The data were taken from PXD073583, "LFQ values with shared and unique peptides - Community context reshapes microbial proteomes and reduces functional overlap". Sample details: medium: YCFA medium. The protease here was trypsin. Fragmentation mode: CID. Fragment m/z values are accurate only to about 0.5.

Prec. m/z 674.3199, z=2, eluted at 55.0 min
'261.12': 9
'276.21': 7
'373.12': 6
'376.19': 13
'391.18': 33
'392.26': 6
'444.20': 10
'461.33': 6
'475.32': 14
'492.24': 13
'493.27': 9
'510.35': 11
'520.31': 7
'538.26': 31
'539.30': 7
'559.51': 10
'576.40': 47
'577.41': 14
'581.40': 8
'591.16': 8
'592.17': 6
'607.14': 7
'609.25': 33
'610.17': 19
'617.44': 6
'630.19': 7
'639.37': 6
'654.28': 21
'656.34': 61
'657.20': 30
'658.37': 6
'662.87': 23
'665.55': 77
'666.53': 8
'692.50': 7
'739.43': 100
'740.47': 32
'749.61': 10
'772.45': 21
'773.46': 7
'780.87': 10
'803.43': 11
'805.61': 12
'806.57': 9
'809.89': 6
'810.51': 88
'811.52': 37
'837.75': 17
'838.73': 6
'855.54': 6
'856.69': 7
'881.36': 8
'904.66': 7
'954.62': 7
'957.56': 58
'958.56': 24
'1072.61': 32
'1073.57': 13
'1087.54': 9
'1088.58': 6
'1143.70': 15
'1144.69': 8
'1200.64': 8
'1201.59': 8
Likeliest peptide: FGADFAYTVDGGK
Match probability: 0.90
Other candidates: none close
Precursor mass error: +8.1 ppm
Bonds covered: 10 of 12
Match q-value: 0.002
Source protein: Peptidase T (pepT, A0A1M5WM94)
Position in protein: 526-538
Taxon: Butyrivibrio fibrisolvens
Peak assignments: 261.12 (y3), 376.19 (y4), 475.32 (y5), 576.40 (y6), 739.43 (y7), 810.51 (y8), 957.56 (y9), 1072.61 (y10), 1143.70 (y11), 1200.64 (y12), 276.21 (b3), 391.18 (b4), 538.26 (b5), 609.25 (b6), 772.45 (b7), 1087.54 (b10), 373.12 (b4-H2O), 520.31 (b5-H2O), 855.54 (b8-H2O), 954.62 (b9-H2O), 510.35 (a5), 665.55 (parent-H2O²⁺), 392.26 (b4 isotope), 539.30 (b5 isotope), 577.41 (y6 isotope), 740.47 (y7 isotope), 773.46 (b7 isotope), 811.52 (y8 isotope), 958.56 (y9 isotope), 1073.57 (y10 isotope), 1088.58 (b10 isotope), 1144.69 (y11 isotope)